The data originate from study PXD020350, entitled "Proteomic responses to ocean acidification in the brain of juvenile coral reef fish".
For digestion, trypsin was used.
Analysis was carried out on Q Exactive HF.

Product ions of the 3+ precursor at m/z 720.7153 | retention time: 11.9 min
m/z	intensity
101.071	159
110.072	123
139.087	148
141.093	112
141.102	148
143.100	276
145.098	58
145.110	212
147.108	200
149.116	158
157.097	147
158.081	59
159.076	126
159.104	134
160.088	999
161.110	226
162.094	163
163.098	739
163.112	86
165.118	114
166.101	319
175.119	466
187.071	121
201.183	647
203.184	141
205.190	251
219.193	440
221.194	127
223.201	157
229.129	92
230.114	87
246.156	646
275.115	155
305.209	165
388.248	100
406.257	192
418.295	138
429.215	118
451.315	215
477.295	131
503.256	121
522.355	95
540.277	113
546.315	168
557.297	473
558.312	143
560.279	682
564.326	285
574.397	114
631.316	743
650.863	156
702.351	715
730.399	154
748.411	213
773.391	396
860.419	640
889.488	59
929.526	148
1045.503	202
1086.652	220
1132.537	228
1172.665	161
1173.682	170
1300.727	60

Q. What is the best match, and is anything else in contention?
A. [iTRAQ8plex]-LRPGSNVSGQSAAAGGAEAR
Match probability: 99%
Alternatives: n/a

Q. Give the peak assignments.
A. Imm-Q at 101.071, y1 at 175.119, y2-NH3 at 229.129, internal-SAA at 230.114, y2 at 246.156, b1 at 418.295, y5 at 503.256, y6 at 560.279, b2 at 574.397, y7 at 631.316, b10(2+) at 650.863, y8 at 702.351, y9 at 773.391, y10 at 860.419, y12 at 1045.503, y13 at 1132.537, b9 at 1172.665, b10 at 1300.727
Another precursor seems to contribute: [iTRAQ8plex]-TASPSPAASPK[iTRAQ8plex]PPSTR (3+), giving b2 at 477.295, b3 at 564.326, b5 at 748.411, y7 at 1086.652, y8 at 1173.682